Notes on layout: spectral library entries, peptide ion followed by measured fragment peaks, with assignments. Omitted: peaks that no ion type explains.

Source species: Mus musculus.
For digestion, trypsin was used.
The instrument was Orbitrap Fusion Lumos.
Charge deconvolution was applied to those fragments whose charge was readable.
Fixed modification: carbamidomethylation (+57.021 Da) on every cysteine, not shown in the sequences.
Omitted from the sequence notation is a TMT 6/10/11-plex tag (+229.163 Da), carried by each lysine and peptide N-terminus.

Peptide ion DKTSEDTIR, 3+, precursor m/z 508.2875
158.0927(19) y1-NH3+
175.1192(124) y1+
230.1706(63) whole tag
271.1774(10) y2-NH3+
288.2037(13) y2+
345.1980(35) b1+
389.2517(99) y3+
445.7723(14) b4++
504.2788(20) y4+
510.2940(53) b5++
720.3566(14) y6+
821.4044(17) y7+
1134.6077(382) b6+
1178.6610(60) y8+
1217.6447(42) b7-H2O+
1235.6559(86) b7+
1522.8521(999) p+
Confidence: near certain

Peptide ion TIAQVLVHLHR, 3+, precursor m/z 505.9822
101.0713(49) immonium Q
110.0716(192) immonium H
175.1195(223) y1+
200.1032(34) internal-AQ
230.1711(210) whole tag
237.1351(26) internal-VH
251.1511(42) internal-HL
281.6651(149) y4++
295.1527(31) y2-NH3+
312.1791(86) y2+
331.2184(53) b1+
350.2205(47) internal-LVH
408.2373(36) y3-NH3+
416.3093(30) a2+
425.2641(230) y3+
444.3040(226) b2+
487.3459(22) a3+
515.3411(479) b3+
545.2954(55) y4-NH3+
546.3434(21) b8++
562.3231(598) y4+
615.4052(84) a4+
643.4003(999) b4+
661.3923(625) y5+
714.4739(42) a5+
725.4420(34) b5-NH3+
742.4689(647) b5+
774.4767(409) y6+
855.5530(316) b6+
873.5452(111) y7+
954.6209(150) b7+
1001.6047(24) y8+
Confidence: near certain

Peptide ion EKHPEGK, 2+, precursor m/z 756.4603
230.1707(208) whole tag
331.2193(15) a1+
359.2138(24) b1+
376.2763(25) y1+
433.2985(99) y2+
540.3177(20) b5++
562.3411(17) y3+
577.3611(49) y6++
659.3946(361) y4+
688.4774(65) a2+
716.4731(119) b2+
747.4586(28) p-H2O++
778.4446(25) y5-H2O+
796.4546(68) y5+
825.5383(180) a3+
853.5323(240) b3+
950.5867(13) b4+
1051.6377(15) a5+
1079.6287(54) b5+
1153.7112(33) y6+
1511.9203(999) p+
Confidence: near certain

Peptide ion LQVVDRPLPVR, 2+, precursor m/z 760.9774
175.1196(67) y1+
230.1709(63) whole tag
315.2604(23) a1+
343.2556(52) b1+
354.2150(25) y3-NH3+
369.2449(10) y6++
371.2420(20) y3+
471.3142(58) b2+
542.3884(13) a3+
570.3837(36) b3+
581.3789(102) y5+
669.4517(30) b4+
673.9233(18) b10++
720.4538(71) y6-NH3+
737.4800(151) y6+
751.9745(31) p-H2O++
784.4789(248) b5+
923.5536(25) b6-NH3+
934.5503(10) y8-NH3+
940.5809(13) b6+
1033.6180(15) y9-NH3+
1133.6915(37) b8-NH3+
1161.6758(26) y10-NH3+
1178.7032(13) y10+
1520.9528(999) p+
Confidence: near certain

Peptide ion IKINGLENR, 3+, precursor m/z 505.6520
175.1192(29) y1+
230.1705(80) whole tag
272.1360(14) y2-NH3+
289.1626(76) y2+
315.2602(14) a1+
343.2547(24) b1+
588.3116(15) y5+
700.5140(22) b2+
702.3543(17) y6+
815.4389(13) y7+
927.6409(35) b4+
984.6631(76) b5+
1069.7531(53) a6+
1097.7466(53) b6+
1172.6982(49) y8+
1226.7903(101) b7+
1514.9456(999) p+
Confidence: near certain